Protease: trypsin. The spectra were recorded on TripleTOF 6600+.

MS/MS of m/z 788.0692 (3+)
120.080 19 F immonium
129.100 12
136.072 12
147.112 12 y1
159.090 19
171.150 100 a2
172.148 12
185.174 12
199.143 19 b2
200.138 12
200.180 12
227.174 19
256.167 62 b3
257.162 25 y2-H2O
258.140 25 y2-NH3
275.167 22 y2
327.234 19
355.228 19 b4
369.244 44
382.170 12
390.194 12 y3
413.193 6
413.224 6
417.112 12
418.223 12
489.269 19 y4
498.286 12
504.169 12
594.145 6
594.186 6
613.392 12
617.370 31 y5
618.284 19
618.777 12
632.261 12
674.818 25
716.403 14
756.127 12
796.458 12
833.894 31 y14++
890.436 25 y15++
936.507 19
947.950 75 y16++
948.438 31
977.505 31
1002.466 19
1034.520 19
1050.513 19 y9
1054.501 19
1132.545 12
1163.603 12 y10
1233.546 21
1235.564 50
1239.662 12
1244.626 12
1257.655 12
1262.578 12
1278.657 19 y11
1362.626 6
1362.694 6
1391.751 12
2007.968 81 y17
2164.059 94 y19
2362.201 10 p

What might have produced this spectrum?
VVGVLDIDC(cam)LDLNGFDKVDQK, 99%

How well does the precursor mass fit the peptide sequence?
The theoretical m/z is 788.0701, which gives an error of -1.2 ppm.

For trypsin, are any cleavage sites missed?
1 left uncut: after K17.